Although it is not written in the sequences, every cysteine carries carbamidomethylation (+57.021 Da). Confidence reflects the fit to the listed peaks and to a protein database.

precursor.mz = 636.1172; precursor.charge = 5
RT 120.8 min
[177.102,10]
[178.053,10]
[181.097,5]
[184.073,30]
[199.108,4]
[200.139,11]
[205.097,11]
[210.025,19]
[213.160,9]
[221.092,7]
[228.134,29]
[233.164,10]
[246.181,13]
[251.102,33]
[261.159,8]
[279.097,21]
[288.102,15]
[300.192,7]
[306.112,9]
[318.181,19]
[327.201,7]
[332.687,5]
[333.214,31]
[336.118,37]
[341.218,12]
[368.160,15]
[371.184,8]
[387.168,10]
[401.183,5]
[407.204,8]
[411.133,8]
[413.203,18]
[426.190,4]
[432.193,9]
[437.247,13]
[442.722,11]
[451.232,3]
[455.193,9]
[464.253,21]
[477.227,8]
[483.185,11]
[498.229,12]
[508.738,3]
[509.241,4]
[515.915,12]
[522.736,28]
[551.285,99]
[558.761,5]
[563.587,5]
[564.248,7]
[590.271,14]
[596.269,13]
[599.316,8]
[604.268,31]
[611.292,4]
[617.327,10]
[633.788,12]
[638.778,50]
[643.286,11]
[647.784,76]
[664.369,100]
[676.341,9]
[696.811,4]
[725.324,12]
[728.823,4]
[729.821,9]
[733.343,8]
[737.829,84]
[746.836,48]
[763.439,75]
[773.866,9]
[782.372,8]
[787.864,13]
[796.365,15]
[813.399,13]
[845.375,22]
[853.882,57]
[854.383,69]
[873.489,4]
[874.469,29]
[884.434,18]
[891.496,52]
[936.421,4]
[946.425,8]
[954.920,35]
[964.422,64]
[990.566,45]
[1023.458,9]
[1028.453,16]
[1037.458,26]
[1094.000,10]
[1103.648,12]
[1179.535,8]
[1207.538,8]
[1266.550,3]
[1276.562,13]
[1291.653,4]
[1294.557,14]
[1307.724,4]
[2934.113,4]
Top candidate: KDRFEHACYSPTVDYGFIVQVISMSVK [almost certain]
Theoretical neutral mass: 3175.5471 Da
Mass error: +0.8 ppm
Share of listed intensity explained: 80%
Bond coverage: 18 of 26
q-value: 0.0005
Source protein: Complement C4 (LOC106573398, A0ABM3EVL7)
Position in protein: 1591-1617
Organism: Salmo salar
Order taken from the database: K1-E5, P11-T12, Y15-F17, V26-K27
Fragment ions: internal GF-CO = 177.102, internal PT-H2O = 181.097, internal PT = 199.108, internal VQ-CO = 200.139, internal GF = 205.097, internal IV = 213.160, internal YG = 221.092, internal VQ = 228.134, internal FI-CO = 233.164, y2 = 246.181, internal YS = 251.102, internal FI = 261.159, internal DY = 279.097, internal SMS-H2O = 288.102, internal VIS = 300.192, internal SMS = 306.112, internal GFI = 318.181, internal VQV = 327.201, y6 2+ = 332.687, y3 = 333.214, internal DYG = 336.118, internal IVQ = 341.218, internal YGF = 368.160, b6 2+ = 407.204, internal CYS = 411.133, internal PTVD = 413.203, b10 3+ = 432.193, y8-H2O 2+ = 437.247, b7 2+ = 442.722, y4 = 464.253, internal DYGF = 483.185, b12 3+ = 498.229, b8 2+ = 522.736, y5 = 551.285, b9 2+ = 604.268, b10-H2O 2+ = 638.778, b10 2+ = 647.784, y6 = 664.369, b5 = 676.341, b12-H2O 2+ = 737.829, b12 2+ = 746.836, y7 = 763.439, b13-NH3 2+ = 787.864, b13 2+ = 796.365, b6 = 813.399, b14-NH3 2+ = 845.375, b14 2+ = 853.882, b14 2+ isotope = 854.383, y8-H2O = 873.489, y8-NH3 = 874.469, b7 = 884.434, y8 = 891.496, b16-H2O 2+ = 954.920, y9 = 990.566, b17-H2O 2+ = 1028.453, b17 2+ = 1037.458, b18 2+ = 1094.000, y10 = 1103.648, a9 = 1179.535, b9 = 1207.538, b10-H2O = 1276.562, b10 = 1294.557

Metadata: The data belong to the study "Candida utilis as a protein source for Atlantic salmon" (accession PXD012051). Origin (species): Salmo salar. Plasma diluted to 40 µg protein, in-solution trypsin digestion, ZipTip C18 cleanup; nanoLC on 50 cm Acclaim PepMap C18 coupled to Q Exactive, DDA top-10 HCD, label-free MS1 quantification with MaxQuant. The sample: material: blood plasma. Proteins were cut into peptides with trypsin. The instrument in this experiment was Q Exactive.